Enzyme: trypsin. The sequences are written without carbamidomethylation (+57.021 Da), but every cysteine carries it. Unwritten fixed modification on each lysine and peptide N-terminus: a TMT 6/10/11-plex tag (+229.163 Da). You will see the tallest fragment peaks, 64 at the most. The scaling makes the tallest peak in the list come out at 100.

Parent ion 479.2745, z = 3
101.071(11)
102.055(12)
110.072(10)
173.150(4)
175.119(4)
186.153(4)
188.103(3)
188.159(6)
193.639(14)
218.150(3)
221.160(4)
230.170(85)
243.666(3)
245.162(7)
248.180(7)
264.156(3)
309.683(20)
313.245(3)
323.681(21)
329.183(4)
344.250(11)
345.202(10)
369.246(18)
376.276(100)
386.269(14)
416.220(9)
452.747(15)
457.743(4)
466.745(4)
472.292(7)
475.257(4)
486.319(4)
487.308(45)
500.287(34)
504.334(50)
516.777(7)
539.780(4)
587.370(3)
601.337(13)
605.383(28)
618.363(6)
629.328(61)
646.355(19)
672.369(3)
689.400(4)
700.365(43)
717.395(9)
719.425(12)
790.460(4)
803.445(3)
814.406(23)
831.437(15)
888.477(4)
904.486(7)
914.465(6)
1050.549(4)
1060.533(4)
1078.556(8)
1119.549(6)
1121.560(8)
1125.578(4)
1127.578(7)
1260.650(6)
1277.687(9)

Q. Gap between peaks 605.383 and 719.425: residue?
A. A gap of 114.042 fits asparagine (N), residue mass 114.043.

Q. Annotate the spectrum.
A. y1 (376.276) | whole tag (230.170) | b3-NH3 (629.328) | y2 (504.334) | y2-NH3 (487.308) | b4-NH3 (700.365) | b2-NH3 (500.287) | y3 (605.383) | b5-NH3 (814.406) | b3²⁺ (323.681) | b3 (646.355) | b5 (831.437) | b1²⁺ (193.639) | b1 (386.269) | y4 (719.425) | imm E (102.055) | imm Q (101.071) | b4 (717.395) | b5²⁺ (416.220) | a3 (618.363) | b6-H2O (914.465) | b6²⁺ (466.745) | y5 (790.460) | y7 (1050.549) | b7 (1060.533) | a4 (689.400) | b6-H2O²⁺ (457.743) | y3-H2O (587.370) | a5 (803.445)

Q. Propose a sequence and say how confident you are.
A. RMEANTQK
Estimated probability: 99%
Other contenders: none found

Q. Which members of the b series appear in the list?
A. b1, b3, b4, b5, b6 and b7.

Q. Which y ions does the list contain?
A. y1, y2, y3, y4, y5 and y7.

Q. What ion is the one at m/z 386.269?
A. The ion b1 accounts for m/z 386.269: the first residue (R), charge 1+.